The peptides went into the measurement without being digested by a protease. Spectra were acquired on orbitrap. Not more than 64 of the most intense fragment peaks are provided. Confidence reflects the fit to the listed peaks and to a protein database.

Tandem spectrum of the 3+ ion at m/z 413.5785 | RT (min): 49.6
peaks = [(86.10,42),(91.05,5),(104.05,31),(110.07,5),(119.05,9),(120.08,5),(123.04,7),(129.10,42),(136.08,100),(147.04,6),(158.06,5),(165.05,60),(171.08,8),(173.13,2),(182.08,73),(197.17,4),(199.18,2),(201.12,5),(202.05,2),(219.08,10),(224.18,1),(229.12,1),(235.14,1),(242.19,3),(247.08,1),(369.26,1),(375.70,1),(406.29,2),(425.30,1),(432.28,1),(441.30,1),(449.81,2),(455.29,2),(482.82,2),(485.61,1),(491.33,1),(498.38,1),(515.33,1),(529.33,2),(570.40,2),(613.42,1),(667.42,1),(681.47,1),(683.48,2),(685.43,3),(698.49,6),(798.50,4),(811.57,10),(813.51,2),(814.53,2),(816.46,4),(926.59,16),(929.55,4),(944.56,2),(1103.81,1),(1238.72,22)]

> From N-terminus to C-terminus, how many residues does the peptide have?
Number of residues: 10.

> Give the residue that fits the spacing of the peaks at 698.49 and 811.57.
The interval measures 113.08 and matches leucine or isoleucine (L/I), residue mass 113.08.

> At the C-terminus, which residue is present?
Tyrosine, i.e. Y.

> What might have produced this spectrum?
1) KLKKSLIDMY (prob. 0.99)

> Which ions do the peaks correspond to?
182.08 = y1; 242.19 = b2; 498.38 = b4; 698.49 = b6; 811.57 = b7; 406.29 = b7++; 926.59 = b8; 529.33 = b9++; 224.18 = b2-H2O; 681.47 = b6-NH3; 455.29 = b8-NH3++; 1238.72 = precursor; 173.13 = int(SL-CO); 201.12 = int(SL); 219.08 = int(DM-CO); 229.12 = int(ID); 247.08 = int(DM); 86.10 = immonium L/I; 104.05 = immonium M; 136.08 = immonium Y